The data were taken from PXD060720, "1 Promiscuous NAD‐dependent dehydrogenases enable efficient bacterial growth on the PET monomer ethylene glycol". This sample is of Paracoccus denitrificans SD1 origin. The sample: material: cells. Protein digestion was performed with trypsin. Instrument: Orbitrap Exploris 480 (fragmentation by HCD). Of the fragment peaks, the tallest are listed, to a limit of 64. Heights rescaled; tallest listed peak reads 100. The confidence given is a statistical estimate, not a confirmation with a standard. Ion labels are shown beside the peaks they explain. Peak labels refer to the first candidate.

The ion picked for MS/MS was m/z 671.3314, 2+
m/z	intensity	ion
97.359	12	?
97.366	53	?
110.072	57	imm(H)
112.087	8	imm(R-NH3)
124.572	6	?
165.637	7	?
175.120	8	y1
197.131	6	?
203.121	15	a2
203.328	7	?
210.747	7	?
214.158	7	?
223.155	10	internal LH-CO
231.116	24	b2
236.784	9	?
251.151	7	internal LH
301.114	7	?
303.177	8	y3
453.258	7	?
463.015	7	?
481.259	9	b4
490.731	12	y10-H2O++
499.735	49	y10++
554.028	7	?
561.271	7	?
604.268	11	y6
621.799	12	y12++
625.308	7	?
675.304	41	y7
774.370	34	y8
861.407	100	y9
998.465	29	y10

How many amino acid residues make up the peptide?
13 amino acid residues.

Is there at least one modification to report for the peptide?
No.

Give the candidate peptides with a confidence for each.
VMLHSVAGDEAGR
Reliability: confident

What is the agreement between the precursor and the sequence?
The m/z should be 671.3326 in theory, so the error is -1.8 ppm.

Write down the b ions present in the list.
b2 and b4.

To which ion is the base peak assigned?
m/z 861.407 is identified as y9, representing the last 9 residues (SVAGDEAGR), charge 1+.